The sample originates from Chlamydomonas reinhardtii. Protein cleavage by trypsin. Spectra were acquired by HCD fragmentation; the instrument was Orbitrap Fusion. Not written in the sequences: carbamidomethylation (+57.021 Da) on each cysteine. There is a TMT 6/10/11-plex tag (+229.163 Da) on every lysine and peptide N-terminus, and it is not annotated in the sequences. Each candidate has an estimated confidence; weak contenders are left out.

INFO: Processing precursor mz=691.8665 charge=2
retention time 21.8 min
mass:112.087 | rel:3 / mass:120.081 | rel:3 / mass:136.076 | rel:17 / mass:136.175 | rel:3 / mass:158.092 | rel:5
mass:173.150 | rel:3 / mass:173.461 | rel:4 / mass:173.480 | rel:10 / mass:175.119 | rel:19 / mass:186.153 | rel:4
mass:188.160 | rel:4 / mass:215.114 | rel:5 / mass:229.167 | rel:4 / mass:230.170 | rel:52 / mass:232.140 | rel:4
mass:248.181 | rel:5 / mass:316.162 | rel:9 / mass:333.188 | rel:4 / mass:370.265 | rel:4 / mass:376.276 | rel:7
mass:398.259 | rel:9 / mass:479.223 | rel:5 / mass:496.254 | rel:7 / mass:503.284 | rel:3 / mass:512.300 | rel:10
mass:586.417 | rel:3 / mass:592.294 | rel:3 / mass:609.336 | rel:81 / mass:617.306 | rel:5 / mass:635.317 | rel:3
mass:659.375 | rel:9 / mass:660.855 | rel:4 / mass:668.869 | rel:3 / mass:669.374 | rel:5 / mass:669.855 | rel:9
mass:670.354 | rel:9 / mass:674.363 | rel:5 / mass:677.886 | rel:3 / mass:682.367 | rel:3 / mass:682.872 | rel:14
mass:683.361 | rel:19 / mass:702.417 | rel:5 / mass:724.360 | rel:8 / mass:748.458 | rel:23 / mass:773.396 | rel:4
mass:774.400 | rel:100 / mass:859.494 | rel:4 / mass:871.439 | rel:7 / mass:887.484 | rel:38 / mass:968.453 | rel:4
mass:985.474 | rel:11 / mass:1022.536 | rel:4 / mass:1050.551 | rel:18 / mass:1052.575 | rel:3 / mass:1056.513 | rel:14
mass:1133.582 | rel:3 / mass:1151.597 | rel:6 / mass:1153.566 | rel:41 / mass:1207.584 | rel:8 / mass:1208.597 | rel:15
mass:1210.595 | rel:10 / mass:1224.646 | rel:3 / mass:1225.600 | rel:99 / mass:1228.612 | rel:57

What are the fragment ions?
b5 = 774.400, y5 = 609.336, cleaved tag = 230.170, b6 = 887.484, parent-NH3^2+ = 683.361, y1 = 175.119, b7 = 1050.551, immonium Y = 136.076, y9 = 1056.513, parent-H2O^2+ = 682.872, y8 = 985.474, b3 = 512.300, b2 = 398.259, y3-NH3 = 316.162, b4 = 659.375, y6 = 724.360, y7 = 871.439, y4 = 496.254, b8 = 1151.597, y2-NH3 = 215.114, y1-NH3 = 158.092, y4-NH3 = 479.223, a6 = 859.494, a2 = 370.265, y2 = 232.140, y8-NH3 = 968.453, y3 = 333.188, immonium F = 120.081, immonium R-NH3 = 112.087, b8-H2O = 1133.582

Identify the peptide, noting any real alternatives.
PANFDIYTGR (prob. 99%)

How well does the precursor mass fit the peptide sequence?
Error in ppm: -0.6 (calculated m/z 691.8669).

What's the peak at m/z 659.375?
Peak at m/z 659.375, assigned b4: the first 4 residues (PANF), charge 1+.